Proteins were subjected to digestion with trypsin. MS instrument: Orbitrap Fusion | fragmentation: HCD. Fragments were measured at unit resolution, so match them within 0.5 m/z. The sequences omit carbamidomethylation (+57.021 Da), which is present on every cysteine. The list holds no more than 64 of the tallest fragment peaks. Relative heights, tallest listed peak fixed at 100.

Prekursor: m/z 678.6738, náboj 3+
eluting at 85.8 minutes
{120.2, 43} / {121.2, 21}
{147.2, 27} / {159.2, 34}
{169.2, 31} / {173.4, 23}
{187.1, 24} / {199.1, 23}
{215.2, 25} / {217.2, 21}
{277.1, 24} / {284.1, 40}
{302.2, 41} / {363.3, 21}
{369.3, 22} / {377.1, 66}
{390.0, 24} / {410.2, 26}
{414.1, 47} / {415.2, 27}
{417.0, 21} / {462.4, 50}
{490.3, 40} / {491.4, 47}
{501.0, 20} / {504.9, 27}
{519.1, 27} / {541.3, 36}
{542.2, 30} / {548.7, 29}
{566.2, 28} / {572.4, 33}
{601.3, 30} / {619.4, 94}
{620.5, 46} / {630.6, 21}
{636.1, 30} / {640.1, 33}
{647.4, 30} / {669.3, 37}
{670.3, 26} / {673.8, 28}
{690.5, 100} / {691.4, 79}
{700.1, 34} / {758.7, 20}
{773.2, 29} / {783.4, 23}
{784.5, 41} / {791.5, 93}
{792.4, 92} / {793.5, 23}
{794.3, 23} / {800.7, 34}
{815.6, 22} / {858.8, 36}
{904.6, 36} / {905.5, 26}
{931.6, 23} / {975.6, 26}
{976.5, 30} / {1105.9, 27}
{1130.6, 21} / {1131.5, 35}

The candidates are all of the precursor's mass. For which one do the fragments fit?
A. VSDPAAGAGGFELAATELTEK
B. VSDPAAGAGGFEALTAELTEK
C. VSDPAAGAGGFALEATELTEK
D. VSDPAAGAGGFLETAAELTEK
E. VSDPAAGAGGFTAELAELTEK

The answer is VSDPAAGAGGFEALTAELTEK, option B.

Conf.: high
Fragment assignments: 147.2 y1 +K; 377.1 y3 +TE; 490.3 y4 +L; 619.4 y5 +E; 690.5 y6 +A; 791.5 y7 +T; 904.6 y8 +L; 975.6 y9 +A; 187.1 b2 +VS; 302.2 b3 +D; 541.3 b6 +PAA; 669.3 b8 +GA; 783.4 b10 +GG; 1130.6 b13 +FEA; 566.2 b13++; 773.2 b17++; 169.2 b2-H2O; 284.1 b3-H2O; 159.2 a2; 120.2 imm. F; 620.5 y5 M+1; 905.5 y8 M+1